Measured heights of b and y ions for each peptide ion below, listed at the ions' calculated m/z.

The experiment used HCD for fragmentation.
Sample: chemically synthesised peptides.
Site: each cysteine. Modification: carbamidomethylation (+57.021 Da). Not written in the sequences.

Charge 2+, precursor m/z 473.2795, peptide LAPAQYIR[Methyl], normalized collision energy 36
185.1284 11 b2
189.1346 22 y1
302.2187 8 y2
381.2189 33 y6^2
465.2820 30 y3
593.3406 68 y4
664.3777 100 y5
761.4304 45 y6
832.4676 3 y7

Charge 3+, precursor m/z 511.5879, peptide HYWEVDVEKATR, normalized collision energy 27
175.1190 6 y1
238.1530 13 y4^2
276.1666 10 y2
301.1295 57 b2
302.6743 9 y5^2
308.6294 2 b4^2
347.2037 37 y3
352.2085 57 y6^2
358.1635 4 b5^2
409.7220 12 y7^2
415.6770 4 b6^2
459.2562 19 y8^2
465.2112 2 b7^2
475.2987 44 y4
487.2088 7 b3
523.7775 14 y9^2
604.3413 50 y5
616.2514 35 b4
616.8171 100 y10^2
629.2986 3 b10^2
698.3488 73 y11^2
703.4097 13 y6
715.3198 13 b5
818.4366 27 y7
830.3468 54 b6
917.5051 16 y8
929.4152 12 b7
1046.5476 11 y9
1058.4578 9 b8

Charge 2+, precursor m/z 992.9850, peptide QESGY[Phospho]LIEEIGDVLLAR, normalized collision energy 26
175.1190 11 y1
246.1561 17 y2
258.1085 16 b2
345.1405 8 b3
359.2401 19 y3
402.1619 2 b4
472.3242 22 y4
571.3926 17 y5
645.1916 11 b5
686.4196 9 y6
743.4410 85 y7
758.2756 15 b6
820.9184 2 y14^2
856.5251 42 y8
864.4344 6 y15^2
871.3597 15 b7
928.9557 1 y16^2
985.5677 50 y9
1000.4023 7 b8
1114.6102 100 y10
1129.4449 8 b9
1227.6943 52 y11
1242.5289 7 b10
1340.7784 33 y12
1414.5774 2 b12
1513.6458 2 b13
1583.8081 4 y13
1640.8295 8 y14
1727.8616 11 y15